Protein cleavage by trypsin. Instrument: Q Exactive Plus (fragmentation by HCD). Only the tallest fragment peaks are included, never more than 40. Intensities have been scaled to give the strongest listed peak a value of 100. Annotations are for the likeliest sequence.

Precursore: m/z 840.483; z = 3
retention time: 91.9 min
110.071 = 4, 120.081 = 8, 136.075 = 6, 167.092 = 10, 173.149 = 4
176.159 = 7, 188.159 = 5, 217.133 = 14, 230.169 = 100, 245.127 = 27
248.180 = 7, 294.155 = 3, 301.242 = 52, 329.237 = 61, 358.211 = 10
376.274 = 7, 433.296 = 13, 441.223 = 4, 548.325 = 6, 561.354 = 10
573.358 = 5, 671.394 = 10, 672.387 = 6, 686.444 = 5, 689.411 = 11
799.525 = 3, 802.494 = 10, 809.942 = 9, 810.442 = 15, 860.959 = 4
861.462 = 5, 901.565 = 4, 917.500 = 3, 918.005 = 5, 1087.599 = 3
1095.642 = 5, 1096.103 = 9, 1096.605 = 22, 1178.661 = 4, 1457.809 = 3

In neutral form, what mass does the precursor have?
2518.427 Da, from (m/z − 1.00728) × 3.

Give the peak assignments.
376.27 y1 +K(+229.16)
433.30 y2 +G
561.35 y3 +Q
689.41 y4 +Q
802.49 y5 +I
901.57 y6 +V
1095.64 y7 +H(+57.02)
548.33 y7++
671.39 y9++ +FV
810.44 y11++ +YD
860.96 y12++ +T
917.50 y13++ +L
1096.10 y16++ +PFI
329.24 b1 +(+229.16)-V
573.36 b3 +PF
686.44 b4 +I
799.53 b5 +L
1178.66 b8 +TYD
809.94 b11++ +FVH(+57.02)
672.39 y4-NH3
1087.60 y16-NH3++
301.24 a1
217.13 int PF-CO
245.13 int PF
294.16 int VH(+57.02)
358.21 int PFI
441.22 int FVH(+57.02)
110.07 immonium H
120.08 immonium F
136.08 immonium Y
230.17 intact tag
861.46 y12++ 13C
918.01 y13++ 13C
1096.61 y16++ 13C

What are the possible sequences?
(+229.16)-VPFILTYDFVH(+57.02)VIQQGK(+229.16)
Conf.: 90%